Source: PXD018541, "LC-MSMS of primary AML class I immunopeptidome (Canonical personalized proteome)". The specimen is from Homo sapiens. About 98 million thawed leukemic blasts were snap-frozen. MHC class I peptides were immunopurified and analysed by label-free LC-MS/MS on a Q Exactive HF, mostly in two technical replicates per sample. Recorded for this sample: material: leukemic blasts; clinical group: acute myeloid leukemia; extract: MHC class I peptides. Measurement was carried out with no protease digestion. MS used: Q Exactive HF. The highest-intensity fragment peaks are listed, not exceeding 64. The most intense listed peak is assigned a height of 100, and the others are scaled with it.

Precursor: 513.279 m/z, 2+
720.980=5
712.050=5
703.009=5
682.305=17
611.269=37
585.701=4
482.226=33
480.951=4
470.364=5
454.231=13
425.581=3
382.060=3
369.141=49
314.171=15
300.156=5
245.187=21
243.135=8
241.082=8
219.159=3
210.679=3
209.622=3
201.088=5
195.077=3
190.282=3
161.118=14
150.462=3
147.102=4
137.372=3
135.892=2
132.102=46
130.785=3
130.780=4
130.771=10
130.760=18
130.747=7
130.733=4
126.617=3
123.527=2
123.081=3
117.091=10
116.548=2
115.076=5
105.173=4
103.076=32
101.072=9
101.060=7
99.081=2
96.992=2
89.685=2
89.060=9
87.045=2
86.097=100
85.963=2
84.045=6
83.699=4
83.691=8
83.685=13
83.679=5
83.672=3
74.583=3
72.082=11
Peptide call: (pyro)-QEQIEAVLL
Estimated confidence: 99%
Modified residues: cyclisation to pyroglutamate on the N-terminus | Backbone bonds with an ion: 7 of 8 | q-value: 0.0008 | Organism: Homo sapiens | Precursor neutral mass: 1024.543 Da
Marked peaks:
86.097 L/I immonium
369.141 b3
132.102 y1
611.269 b5
482.226 b4
245.187 y2
682.305 b6
314.171 int. IEA
454.231 a4
72.082 V immonium
101.072 Q immonium
243.135 int. IE
241.082 b2
84.045 a1
300.156 int. EAV
201.088 int. EA